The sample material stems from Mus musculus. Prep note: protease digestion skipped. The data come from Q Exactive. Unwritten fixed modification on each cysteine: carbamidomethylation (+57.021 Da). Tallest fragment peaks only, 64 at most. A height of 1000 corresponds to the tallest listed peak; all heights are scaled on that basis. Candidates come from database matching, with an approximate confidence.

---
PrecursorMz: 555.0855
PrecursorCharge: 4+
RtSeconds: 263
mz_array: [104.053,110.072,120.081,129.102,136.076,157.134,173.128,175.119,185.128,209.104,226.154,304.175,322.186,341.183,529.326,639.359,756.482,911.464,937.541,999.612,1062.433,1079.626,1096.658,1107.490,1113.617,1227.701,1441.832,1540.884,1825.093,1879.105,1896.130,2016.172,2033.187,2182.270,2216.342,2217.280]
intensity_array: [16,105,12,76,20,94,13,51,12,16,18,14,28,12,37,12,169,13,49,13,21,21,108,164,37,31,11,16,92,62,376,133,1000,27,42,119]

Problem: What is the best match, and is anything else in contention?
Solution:
1. AIHAKRVTIMPKDIQLARR, probability 99%

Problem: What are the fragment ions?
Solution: 104.053: Imm-M; 110.072: Imm-H; 157.134: a(2)+; 175.119: y(1)+; 185.128: b(2)+; 209.104: int HA; 226.154: int PK; 304.175: b(3)-H2O+; 322.186: b(3)+; 341.183: int PKD; 756.482: y(6)+; 999.612: y(8)+; 1079.626: y(9)-NH3+; 1096.658: y(9)+; 1227.701: y(10)+; 1441.832: y(12)+; 1540.884: y(13)+; 1825.093: y(15)+; 1879.105: y(16)-NH3+; 1896.130: y(16)+; 2016.172: y(17)-NH3+; 2033.187: y(17)+

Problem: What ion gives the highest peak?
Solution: Ion: y(17)+. m/z: 2033.187. Corresponds to the last 17 residues (HAKRVTIMPKDIQLARR), charge 1+.

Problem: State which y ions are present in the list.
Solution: y1, y6, y8, y9, y10, y12, y13, y15, y16 and y17.

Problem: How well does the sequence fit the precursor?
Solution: The calculated m/z is 555.0836, so the error is +3.5 ppm.